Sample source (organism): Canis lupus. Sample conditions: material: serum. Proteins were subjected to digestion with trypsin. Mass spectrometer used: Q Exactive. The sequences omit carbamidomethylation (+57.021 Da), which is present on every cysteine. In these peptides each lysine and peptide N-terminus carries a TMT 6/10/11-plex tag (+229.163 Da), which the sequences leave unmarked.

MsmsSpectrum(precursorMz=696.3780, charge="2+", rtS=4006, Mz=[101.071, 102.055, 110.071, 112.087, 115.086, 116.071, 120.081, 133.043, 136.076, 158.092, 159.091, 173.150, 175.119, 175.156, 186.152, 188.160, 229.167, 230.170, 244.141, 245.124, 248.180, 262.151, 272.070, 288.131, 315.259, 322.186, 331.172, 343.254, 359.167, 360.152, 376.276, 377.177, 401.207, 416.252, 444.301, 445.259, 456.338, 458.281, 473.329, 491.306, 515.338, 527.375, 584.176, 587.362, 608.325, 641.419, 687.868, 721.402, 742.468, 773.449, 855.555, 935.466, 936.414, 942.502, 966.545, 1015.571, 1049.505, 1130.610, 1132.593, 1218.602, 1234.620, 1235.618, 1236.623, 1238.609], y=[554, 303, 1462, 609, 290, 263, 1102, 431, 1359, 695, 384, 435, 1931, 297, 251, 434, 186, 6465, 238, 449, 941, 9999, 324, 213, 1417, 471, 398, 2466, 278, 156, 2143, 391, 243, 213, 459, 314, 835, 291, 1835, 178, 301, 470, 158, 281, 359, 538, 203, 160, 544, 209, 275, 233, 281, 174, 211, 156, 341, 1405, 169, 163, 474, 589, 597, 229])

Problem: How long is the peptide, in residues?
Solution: 10 amino acid residues.

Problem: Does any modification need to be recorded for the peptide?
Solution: Yes, this peptide has deamidation on N8.

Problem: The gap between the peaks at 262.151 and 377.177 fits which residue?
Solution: A difference of 115.026 is observed; it matches asparagine (N) with deamidation, residue mass 115.027.

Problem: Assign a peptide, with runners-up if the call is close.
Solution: LIANTLCN[Deamidated]SR - high

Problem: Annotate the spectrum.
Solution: y1 = 175.119 | y2 = 262.151 | y3 = 377.177 | y8 = 936.414 | y9 = 1049.505 | b1 = 343.254 | b2 = 456.338 | b3 = 527.375 | b4 = 641.419 | b5 = 742.468 | b6 = 855.555 | b7 = 1015.571 | b8 = 1130.610 | y1-NH3 = 158.092 | y2-H2O = 244.141 | y2-NH3 = 245.124 | y3-H2O = 359.167 | y3-NH3 = 360.152 | a1 = 315.259 | parent-NH3^2 = 687.868 | imm R-NH3 = 112.087 | imm C(cam) = 133.043 | tag ion = 230.170

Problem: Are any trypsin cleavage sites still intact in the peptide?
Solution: Missed cleavages: none.

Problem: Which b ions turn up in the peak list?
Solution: b1, b2, b3, b4, b5, b6, b7 and b8.

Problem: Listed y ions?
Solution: y1, y2, y3, y8 and y9.